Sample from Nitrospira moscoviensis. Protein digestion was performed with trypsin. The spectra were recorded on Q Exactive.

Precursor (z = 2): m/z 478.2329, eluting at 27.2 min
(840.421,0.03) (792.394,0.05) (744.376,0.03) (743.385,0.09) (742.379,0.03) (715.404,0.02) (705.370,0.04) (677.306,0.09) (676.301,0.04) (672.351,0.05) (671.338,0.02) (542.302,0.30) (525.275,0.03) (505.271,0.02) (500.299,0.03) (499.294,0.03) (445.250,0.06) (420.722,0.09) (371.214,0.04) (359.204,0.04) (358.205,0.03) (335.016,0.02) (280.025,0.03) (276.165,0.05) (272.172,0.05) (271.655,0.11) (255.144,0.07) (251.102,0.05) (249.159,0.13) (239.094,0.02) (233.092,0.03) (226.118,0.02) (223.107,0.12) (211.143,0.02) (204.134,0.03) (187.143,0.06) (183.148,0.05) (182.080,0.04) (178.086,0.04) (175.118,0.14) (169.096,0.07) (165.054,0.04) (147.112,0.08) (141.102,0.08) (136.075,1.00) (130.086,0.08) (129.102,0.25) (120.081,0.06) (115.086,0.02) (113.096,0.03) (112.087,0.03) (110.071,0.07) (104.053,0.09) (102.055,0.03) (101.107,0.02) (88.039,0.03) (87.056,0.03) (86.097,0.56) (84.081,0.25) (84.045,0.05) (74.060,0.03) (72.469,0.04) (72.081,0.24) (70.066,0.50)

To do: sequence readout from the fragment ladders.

The 2+ precursor at m/z 478.2329 corresponds to a neutral mass of 954.451 Da.

y ladder, starting at 19.018 for water plus a proton, read from the C-terminus:
y1 175.118: +156.100 = R
y? 445.250: +270.132 = a gap (could be N + R, in either order)
y? 542.302: +97.052 = P
y? 705.370: +163.068 = Y
y? 792.394: +87.024 = S
MH+ minus the last y ion: 163.06 = Y

Combined: YSYP<270.132>R. These steps give only the mass of each gap.

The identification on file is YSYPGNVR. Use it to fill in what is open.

GNV weighs 270.133, for the gap of 270.132.
Peptide mass: 954.456 Da (calculated).

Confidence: almost certain
Peak assignments: 70.066: immonium P, 72.081: immonium V, 87.056: immonium N, 112.087: immonium R-NH3, 136.075: immonium Y, 175.118: y1, 223.107: a2, 233.092: b2-H2O, 251.102: b2, 271.655: y5²⁺, 445.250: y4, 525.275: y5-NH3, 542.302: y5, 705.370: y6, 792.394: y7